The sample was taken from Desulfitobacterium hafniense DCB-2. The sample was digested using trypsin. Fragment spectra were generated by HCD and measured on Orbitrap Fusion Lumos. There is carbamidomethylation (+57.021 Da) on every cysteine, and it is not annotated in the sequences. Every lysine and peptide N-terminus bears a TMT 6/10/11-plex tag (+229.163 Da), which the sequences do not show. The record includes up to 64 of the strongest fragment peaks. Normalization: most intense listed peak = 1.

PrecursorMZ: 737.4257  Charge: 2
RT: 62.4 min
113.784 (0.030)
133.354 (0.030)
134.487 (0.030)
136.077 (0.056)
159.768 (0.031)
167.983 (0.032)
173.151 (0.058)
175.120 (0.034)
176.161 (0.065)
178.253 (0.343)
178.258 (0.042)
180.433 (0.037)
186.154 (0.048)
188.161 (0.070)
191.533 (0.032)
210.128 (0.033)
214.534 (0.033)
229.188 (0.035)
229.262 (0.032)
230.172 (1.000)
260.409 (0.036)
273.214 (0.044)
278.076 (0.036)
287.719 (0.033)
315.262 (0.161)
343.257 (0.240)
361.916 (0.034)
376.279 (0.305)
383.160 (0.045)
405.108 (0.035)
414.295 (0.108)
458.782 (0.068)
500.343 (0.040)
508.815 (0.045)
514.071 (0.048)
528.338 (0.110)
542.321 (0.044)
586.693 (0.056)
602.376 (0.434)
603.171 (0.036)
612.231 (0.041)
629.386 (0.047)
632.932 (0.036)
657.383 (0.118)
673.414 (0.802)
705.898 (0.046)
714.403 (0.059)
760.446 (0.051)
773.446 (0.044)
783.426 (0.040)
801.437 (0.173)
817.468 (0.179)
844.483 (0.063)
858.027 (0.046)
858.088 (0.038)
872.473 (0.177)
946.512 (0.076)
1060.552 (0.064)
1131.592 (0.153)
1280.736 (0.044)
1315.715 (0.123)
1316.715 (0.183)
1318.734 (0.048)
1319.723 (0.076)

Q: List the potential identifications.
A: IANEGSAPEK (prob. 99%)

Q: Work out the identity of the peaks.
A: intact tag at 230.172, a1 at 315.262, b1 at 343.257, y1 at 376.279, b2 at 414.295, a3 at 500.343, b3 at 528.338, y3 at 602.376, a4 at 629.386, b4 at 657.383, y4 at 673.414, b5 at 714.403, y5 at 760.446, a6 at 773.446, b6-H2O at 783.426, b6 at 801.437, y6 at 817.468, a7 at 844.483, b7 at 872.473, y7 at 946.512, y8 at 1060.552, y9 at 1131.592